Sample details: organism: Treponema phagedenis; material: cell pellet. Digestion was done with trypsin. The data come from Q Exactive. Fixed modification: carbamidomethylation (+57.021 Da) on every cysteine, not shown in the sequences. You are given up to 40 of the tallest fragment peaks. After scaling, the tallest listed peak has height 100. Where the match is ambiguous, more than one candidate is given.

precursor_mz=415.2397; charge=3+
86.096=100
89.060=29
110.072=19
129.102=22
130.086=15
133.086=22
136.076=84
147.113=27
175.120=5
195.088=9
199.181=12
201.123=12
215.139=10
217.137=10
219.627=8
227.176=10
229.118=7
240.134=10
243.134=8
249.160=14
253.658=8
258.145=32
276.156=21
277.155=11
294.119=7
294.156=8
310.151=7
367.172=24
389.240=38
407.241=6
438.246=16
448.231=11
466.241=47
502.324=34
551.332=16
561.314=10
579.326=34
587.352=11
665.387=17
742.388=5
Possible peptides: {"TAHGVLYLLEK": 0.99}
PTMs: none
Theoretical neutral mass: 1242.6972 Da
Share of listed intensity explained: 84%
Bond coverage: 8 of 10
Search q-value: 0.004
Neutral mass: 1242.697 Da
Residues whose order the peaks leave open: T1-H3
Peaks accounted for: 147.113 y1 +K; 276.156 y2 +E; 389.240 y3 +L; 502.324 y4 +L; 665.387 y5 +Y; 310.151 b3 +TAH; 367.172 b4 +G; 466.241 b5 +V; 579.326 b6 +L; 742.388 b7 +Y; 129.102 y1-H2O; 130.086 y1-NH3; 258.145 y2-H2O; 448.231 b5-H2O; 561.314 b6-H2O; 438.246 a5; 551.332 a6; 195.088 int. HG; 199.181 int. LL-CO; 215.139 int. LE-CO; 227.176 int. LL; 243.134 int. LE; 249.160 int. LY-CO; 277.155 int. LY; 294.156 int. HGV; 407.241 int. HGVL; 86.096 Imm-L/I; 110.072 Imm-H; 136.076 Imm-Y